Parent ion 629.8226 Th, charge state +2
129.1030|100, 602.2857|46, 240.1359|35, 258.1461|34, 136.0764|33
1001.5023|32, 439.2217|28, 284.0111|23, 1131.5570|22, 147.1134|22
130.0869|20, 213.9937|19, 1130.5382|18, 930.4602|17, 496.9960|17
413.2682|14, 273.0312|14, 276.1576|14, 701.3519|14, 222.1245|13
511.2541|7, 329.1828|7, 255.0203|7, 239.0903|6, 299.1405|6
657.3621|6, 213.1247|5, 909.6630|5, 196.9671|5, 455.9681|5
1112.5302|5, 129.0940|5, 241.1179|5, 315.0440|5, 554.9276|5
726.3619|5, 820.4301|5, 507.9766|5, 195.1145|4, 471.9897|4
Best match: KEATQVYYEK
Probability: 99%
Modifications: none; Error: +5.2 ppm; Intensity explained: 68%; From protein: Ceramide kinase-like protein (CERKL, Q49MI3); Protein positions: 180-189
Fragment assignments: y1-H2O 129.1030 | y1-NH3 130.0869 | immonium Y 136.0764 | y1 147.1134 | b2-H2O 240.1359 | b2-NH3 241.1179 | b2 258.1461 | y2 276.1576 | b3 329.1828 | y3 439.2217 | y4 602.2857 | b6 657.3621 | y5 701.3519 | b7 820.4301 | y7 930.4602 | y8 1001.5023 | b9 1112.5302 | y9 1130.5382

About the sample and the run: Organism(s): Homo sapiens. For digestion, trypsin was used. The technique used to fragment the peptides was HCD.